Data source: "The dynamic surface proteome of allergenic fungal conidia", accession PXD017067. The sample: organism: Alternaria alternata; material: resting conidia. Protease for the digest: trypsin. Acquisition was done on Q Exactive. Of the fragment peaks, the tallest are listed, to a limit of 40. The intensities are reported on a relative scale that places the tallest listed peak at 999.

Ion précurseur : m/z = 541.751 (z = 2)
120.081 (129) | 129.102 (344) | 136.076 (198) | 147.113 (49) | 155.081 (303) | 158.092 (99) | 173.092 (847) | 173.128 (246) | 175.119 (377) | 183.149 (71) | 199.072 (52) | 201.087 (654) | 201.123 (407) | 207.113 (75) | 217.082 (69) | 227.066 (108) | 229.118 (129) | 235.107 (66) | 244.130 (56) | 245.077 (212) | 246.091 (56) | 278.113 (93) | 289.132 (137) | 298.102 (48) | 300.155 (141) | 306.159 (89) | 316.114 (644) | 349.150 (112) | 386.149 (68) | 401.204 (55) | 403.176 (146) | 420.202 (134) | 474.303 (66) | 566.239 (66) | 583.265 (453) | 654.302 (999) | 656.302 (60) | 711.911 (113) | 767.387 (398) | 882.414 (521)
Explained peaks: 175.119: y1, 306.159: y2, 420.202: y3, 583.265: y4, 654.302: y5, 767.387: y6, 882.414: y7, 201.087: b2, 316.114: b3, 158.092: y1-NH3, 289.132: y2-NH3, 403.176: y3-NH3, 566.239: y4-NH3, 298.102: b3-H2O, 173.092: a2, 201.123: int(DI-CO), 207.113: int(AY-CO), 217.082: int(ED-CO), 227.066: int(ED-H2O), 229.118: int(DI), 235.107: int(AY), 245.077: int(ED), 246.091: int(NM), 278.113: int(YN), 300.155: int(DIA), 349.150: int(AYN), 136.076: immonium Y
Peptide call: AEDIAYNMR
Posterior probability: 99%
Modifications: none | Cleavages seen: 7 of 8 | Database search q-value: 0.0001 | Order not shown by the fragments: A1-E2